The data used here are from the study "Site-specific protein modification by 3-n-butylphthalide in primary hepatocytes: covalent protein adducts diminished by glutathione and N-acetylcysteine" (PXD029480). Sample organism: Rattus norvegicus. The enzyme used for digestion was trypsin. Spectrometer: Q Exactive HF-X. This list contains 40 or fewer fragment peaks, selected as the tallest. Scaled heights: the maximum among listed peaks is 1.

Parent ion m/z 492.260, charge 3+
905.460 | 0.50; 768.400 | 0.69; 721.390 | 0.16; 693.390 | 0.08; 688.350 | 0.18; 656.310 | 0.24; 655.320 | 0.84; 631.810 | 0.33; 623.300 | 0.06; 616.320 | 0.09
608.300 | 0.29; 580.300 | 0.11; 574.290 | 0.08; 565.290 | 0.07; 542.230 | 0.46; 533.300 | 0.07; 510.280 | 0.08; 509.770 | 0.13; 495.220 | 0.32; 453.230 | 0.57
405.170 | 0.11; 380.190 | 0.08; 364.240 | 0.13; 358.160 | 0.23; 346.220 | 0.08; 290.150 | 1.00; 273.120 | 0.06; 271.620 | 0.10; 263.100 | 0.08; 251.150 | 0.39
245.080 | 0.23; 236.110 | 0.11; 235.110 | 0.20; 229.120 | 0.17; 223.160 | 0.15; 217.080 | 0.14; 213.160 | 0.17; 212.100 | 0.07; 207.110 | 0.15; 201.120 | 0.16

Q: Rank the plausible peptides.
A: VLDEIHLLHDDR - confident

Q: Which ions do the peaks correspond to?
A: 213.16 (b2); 229.12 (internal LD); 251.15 (internal IH); 271.62 (y4(2+)); 273.12 (y2-17); 290.15 (y2); 358.16 (internal LDE); 380.19 (internal EIH); 405.17 (y3); 453.23 (y7(2+)); 495.22 (internal DEIH); 509.77 (y8(2+)); 542.23 (y4); 565.29 (y9-18(2+)); 574.29 (y9(2+)); 623.30 (y10-17(2+)); 631.81 (y10(2+)); 655.32 (y5); 688.35 (y11(2+)); 768.40 (y6); 905.46 (y7)

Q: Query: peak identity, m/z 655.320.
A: mz=655.320; ion=y5; description=the last 5 residues (LHDDR), charge 1+

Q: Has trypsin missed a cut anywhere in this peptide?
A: There are none.